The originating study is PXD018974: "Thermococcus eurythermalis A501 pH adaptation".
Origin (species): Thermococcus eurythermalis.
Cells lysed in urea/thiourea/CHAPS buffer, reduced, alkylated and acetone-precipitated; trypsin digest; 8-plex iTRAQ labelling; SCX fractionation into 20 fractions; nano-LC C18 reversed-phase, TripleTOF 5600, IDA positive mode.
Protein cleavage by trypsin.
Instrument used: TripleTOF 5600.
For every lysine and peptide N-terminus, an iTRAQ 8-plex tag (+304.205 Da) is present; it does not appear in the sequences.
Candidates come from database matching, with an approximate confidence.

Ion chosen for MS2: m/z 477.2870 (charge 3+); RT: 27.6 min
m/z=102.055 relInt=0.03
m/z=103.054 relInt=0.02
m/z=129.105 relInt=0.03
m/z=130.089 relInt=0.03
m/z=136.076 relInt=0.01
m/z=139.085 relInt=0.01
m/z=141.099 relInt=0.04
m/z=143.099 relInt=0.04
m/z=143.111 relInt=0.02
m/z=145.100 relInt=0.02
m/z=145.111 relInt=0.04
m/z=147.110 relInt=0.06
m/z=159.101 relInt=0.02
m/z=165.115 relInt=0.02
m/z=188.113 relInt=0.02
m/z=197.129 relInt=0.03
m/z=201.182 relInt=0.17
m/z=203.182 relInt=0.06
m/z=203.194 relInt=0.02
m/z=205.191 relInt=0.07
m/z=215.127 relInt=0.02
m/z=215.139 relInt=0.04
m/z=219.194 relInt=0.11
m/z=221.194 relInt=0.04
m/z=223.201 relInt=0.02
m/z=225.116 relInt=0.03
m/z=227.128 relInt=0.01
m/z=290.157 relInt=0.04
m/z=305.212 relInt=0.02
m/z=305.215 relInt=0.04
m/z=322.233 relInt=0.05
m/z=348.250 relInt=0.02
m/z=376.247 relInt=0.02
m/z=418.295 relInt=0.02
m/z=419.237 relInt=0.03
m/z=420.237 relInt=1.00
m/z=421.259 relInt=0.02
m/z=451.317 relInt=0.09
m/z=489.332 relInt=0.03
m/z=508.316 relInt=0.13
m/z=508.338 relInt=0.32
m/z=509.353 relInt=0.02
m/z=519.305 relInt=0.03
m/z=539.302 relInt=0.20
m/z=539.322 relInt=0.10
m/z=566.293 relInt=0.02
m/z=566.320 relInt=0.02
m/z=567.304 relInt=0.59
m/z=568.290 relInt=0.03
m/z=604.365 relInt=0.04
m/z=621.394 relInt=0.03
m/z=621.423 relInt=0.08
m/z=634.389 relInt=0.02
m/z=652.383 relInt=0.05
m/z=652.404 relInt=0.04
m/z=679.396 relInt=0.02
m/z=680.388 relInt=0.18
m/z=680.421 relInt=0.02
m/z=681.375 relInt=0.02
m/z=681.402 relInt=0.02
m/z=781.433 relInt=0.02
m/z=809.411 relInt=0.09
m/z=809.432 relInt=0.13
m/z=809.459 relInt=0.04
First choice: DFIELGK
Probability: 99%
Modifications: only the fixed ones | Chemical formula: C52[13C]14H108N14[15N]2O18 | Theoretical neutral mass: 1428.8438 Da | Mass error: -3.2 ppm | Intensity explained: 54% | Cleavages seen: 6 of 6 | Protein: AMP phosphorylase (TEU_10940, A0A097QWF0) | Residues: 301-307 | Species: Thermococcus eurythermalis | Stretches of unproven order: none
What each peak is:
ion	m/z
immonium E	102.06
intact tag	305.21
b1	420.24
y1	451.32
y2	508.34
b2	567.30
y3	621.42
a3	652.40
b3	680.39
b3 isotope	681.40
a4	781.43
b4	809.43